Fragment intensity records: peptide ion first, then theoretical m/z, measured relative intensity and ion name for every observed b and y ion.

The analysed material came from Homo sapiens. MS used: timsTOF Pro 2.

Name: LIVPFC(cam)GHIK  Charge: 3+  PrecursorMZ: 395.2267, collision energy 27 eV
260.197, 65 [y2+]
429.718, 100 [y7++]
454.277, 62 [y4+]
614.308, 93 [y5+]
761.376, 30 [y6+]
858.429, 30 [y7+]

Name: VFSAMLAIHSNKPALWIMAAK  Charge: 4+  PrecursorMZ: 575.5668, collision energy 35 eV
649.338, 90 [b6+]
650.348, 91 [b12++]
665.371, 83 [y12++]
719.391, 60 [y6+]
733.900, 9 [y13++]
734.392, 100 [b14++]
832.475, 48 [y7+]
903.512, 83 [y8+]
940.516, 77 [b17++]
1000.565, 33 [y9+]
1128.660, 58 [y10+]
1171.593, 63 [b11+]
1242.703, 55 [y11+]

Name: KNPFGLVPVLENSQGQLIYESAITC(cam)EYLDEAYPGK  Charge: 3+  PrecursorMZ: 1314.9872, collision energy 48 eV
301.187, 100 [y3+]
464.250, 52 [y4+]
487.266, 21 [b4+]
535.287, 38 [y5+]
657.372, 37 [b6+]
664.330, 43 [y6+]
756.440, 62 [b7+]
779.357, 31 [y7+]
892.441, 21 [y8+]
952.561, 45 [b9+]
1055.504, 32 [y9+]
1065.646, 23 [b10+]
1114.092, 22 [b20++]
1184.547, 26 [y10+]
1193.126, 48 [b22++]
1249.668, 43 [b23++]
1344.578, 5 [y11+]
1445.625, 10 [y12+]
1558.709, 21 [y13+]
1594.261, 13 [y28++]

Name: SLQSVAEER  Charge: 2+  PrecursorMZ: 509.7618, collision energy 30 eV
504.241, 19 [y4+]
603.310, 66 [y5+]
690.342, 55 [y6+]
818.400, 100 [y7+]
931.484, 37 [y8+]

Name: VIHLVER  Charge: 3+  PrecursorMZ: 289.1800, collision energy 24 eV
213.160, 11 [b2+]
304.162, 17 [y2+]
327.190, 48 [y5++]
350.219, 81 [b3+]
403.230, 55 [y3+]
516.314, 100 [y4+]
653.373, 28 [y5+]

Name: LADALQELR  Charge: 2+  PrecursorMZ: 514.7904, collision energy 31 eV
288.203, 14 [y2+]
300.155, 39 [b3+]
371.193, 20 [b4+]
417.246, 8 [y3+]
484.277, 6 [b5+]
545.304, 61 [y4+]
658.388, 58 [y5+]
729.425, 37 [y6+]
741.378, 6 [b7+]
844.452, 100 [y7+]
915.489, 37 [y8+]

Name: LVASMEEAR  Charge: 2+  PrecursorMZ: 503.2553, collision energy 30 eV
375.199, 14 [y3+]
504.241, 15 [y4+]
635.282, 11 [y5+]
722.314, 3 [y6+]
793.351, 100 [y7+]
892.419, 9 [y8+]

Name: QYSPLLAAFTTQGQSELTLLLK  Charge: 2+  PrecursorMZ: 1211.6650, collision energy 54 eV
373.281, 20 [y3+]
379.161, 49 [b3+]
486.365, 13 [y4+]
589.298, 100 [b5+]
700.497, 25 [y6+]
702.382, 20 [b6+]
773.419, 43 [b7+]
829.539, 47 [y7+]
844.456, 34 [b8+]
916.571, 36 [y8+]
991.525, 34 [b9+]
1092.572, 38 [b10+]
1101.651, 48 [y10+]
1193.620, 51 [b11+]
1229.710, 35 [y11+]
1321.679, 29 [b12+]
1330.758, 27 [y12+]
1431.805, 41 [y13+]